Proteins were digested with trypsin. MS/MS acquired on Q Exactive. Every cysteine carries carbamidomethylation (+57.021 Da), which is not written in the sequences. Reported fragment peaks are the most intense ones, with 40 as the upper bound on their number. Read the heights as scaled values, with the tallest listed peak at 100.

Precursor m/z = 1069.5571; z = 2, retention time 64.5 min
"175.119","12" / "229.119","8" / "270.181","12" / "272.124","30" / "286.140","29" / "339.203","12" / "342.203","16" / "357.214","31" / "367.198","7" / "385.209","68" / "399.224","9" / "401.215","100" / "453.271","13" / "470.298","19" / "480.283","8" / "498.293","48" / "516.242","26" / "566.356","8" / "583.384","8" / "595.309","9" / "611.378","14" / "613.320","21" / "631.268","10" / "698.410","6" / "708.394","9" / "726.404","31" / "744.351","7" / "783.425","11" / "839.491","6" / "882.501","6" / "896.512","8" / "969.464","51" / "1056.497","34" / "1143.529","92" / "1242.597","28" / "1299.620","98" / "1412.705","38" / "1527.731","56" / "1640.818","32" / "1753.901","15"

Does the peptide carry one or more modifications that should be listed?
Negative.

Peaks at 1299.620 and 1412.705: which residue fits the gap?
They sit 113.085 apart, and that matches leucine or isoleucine (L/I) (residue mass 113.084).

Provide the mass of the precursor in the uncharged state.
2137.100 Da, i.e. (m/z − 1.00728) × 2.

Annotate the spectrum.
* 175.119 = y1
* 401.215 = y3
* 516.242 = y4
* 631.268 = y5
* 744.351 = y6
* 969.464 = y8
* 1056.497 = y9
* 1143.529 = y10
* 1242.597 = y11
* 1299.620 = y12
* 1412.705 = y13
* 1527.731 = y14
* 1640.818 = y15
* 1753.901 = y16
* 229.119 = b2
* 286.140 = b3
* 385.209 = b4
* 498.293 = b5
* 611.378 = b6
* 726.404 = b7
* 839.491 = b8
* 896.512 = b9
* 367.198 = b4-18
* 480.283 = b5-18
* 708.394 = b7-18
* 357.214 = a4
* 470.298 = a5
* 583.384 = a6
* 698.410 = a7
* 270.181 = GVL internal
* 272.124 = DGV internal
* 339.203 = PQL internal
* 342.203 = LLD internal
* 399.224 = LDLG internal

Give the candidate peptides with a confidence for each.
IDGVLLDLGVSSPQLDDPER (confidence 99%)

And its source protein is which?
Ribosomal RNA small subunit methyltransferase H (rsmH, Q7N139), residues 96 to 115.

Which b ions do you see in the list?
b2, b3, b4, b5, b6, b7, b8 and b9.

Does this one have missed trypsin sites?
No, none.

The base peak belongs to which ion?
m/z 401.215 is due to y3, that is, the last 3 residues (PER), charge 1+.